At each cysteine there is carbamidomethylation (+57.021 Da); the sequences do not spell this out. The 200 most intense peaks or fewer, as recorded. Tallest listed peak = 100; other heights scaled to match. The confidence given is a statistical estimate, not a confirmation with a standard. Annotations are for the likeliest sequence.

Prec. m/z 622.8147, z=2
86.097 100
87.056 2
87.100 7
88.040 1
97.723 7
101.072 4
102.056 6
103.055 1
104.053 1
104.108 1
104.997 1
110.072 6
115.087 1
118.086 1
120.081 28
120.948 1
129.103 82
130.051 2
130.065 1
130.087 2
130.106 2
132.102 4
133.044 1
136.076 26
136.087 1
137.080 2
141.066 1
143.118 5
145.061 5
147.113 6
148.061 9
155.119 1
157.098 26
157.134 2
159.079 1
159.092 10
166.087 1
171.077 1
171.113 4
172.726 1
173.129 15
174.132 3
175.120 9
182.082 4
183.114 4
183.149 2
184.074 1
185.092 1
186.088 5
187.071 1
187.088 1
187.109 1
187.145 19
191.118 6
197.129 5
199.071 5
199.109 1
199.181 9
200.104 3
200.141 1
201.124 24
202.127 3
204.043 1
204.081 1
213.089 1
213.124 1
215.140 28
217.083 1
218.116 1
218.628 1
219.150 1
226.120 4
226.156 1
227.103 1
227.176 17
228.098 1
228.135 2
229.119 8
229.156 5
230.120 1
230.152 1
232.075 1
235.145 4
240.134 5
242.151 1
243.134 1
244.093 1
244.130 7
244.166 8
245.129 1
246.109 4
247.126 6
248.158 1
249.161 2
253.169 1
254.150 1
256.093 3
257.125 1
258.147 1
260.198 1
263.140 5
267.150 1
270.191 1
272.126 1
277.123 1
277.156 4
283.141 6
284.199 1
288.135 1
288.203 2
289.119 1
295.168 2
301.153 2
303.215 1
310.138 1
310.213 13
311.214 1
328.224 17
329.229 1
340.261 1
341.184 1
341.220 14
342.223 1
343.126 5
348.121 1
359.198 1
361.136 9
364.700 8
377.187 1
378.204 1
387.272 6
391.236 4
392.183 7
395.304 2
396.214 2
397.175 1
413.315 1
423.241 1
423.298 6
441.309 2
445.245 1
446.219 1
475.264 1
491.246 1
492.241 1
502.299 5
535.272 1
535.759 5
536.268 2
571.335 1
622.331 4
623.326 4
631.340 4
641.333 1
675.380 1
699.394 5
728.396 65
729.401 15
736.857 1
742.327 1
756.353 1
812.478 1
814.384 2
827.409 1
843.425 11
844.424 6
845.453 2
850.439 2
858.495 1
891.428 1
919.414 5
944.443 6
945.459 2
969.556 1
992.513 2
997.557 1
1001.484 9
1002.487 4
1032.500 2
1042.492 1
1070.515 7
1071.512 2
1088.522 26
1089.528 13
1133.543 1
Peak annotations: 175.120 y1 +R, 288.203 y2 +I, 387.272 y3 +V, 502.299 y4 +D, 631.340 y5 +E, 728.396 y6 +P, 364.700 y6^2, 843.425 y7 +D, 1001.484 y9 +GT, 1088.522 y10 +S, 157.098 b1 +(+43.01)-I, 244.130 b2 +S, 301.153 b3 +G, 1070.515 b10, 270.191 y2-H2O, 492.241 y9-H2O^2, 535.759 y10-H2O^2, 226.120 b2-H2O, 283.141 b3-H2O, 129.103 a1, 145.061 internal-SG, 185.092 internal-DP-CO, 199.071 internal-TD-H2O, 199.109 internal-PE-CO, 213.089 internal-DP, 217.083 internal-TD, 227.103 internal-PE, 228.098 internal-SGT-H2O, 246.109 internal-SGT, 361.136 internal-SGTD, 86.097 immonium L/I, 88.040 immonium D, 102.056 immonium E, 87.100 immonium L/I isotope, 729.401 y6 isotope, 844.424 y7 isotope, 1002.487 y9 isotope, 1071.512 b10 isotope, 1089.528 y10 isotope
Proposed sequence: (+43.01)-ISGTDPEDVIR
Match confidence: 90%
Next best: none found
Modified residues: carbamylation on the N-terminus
Calculated monoisotopic mass: 1243.6044 Da
Error: +8.4 ppm
Bond coverage: 10 of 10
Taxon: Nematostella vectensis

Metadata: The sample material stems from Nematostella vectensis. Three female polyps per tube frozen in liquid nitrogen, lysed in 8 M urea/400 mM ammonium bicarbonate, centrifuged, BCA assay; 10 µg protein analysed by LC-MS/MS on Q Exactive Plus, label-free quantification, technical triplicates. Conditions of this sample: material: whole polyps (3 females pooled); strain: North Carolina population; treatment: control (20 °C, normal conditions). Digestion of the proteins employed trypsin. Dissociation method: HCD.